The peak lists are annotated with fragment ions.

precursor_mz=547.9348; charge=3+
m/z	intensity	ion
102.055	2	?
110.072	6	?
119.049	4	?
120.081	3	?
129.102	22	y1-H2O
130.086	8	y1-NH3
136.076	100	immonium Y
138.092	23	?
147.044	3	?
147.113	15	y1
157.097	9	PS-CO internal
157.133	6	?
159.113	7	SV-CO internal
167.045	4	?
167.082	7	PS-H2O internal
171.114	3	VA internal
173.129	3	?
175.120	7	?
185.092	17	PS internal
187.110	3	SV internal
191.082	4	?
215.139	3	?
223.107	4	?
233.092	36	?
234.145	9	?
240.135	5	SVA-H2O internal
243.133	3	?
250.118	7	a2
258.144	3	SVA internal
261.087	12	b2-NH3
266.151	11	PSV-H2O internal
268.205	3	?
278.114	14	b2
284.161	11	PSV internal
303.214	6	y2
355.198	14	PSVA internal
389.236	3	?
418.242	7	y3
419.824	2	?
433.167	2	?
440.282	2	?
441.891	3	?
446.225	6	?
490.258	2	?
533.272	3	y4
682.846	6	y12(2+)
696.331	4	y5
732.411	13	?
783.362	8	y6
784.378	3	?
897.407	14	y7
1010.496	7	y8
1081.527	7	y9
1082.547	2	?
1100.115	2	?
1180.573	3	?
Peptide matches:
#1 YNPSVAINSYDDRK 99%
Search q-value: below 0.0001
Protein's organism: Bacillus subtilis
Precursor neutral mass: 1640.783 Da
Residues the ladder does not order: Y1-N2, P3-V5

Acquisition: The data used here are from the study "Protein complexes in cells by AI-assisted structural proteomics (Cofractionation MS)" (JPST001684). The sample was taken from Bacillus subtilis subsp. subtilis str. 168. Sample details: strain: 168. Digestion protease: trypsin. Instrument for these spectra: Q Exactive.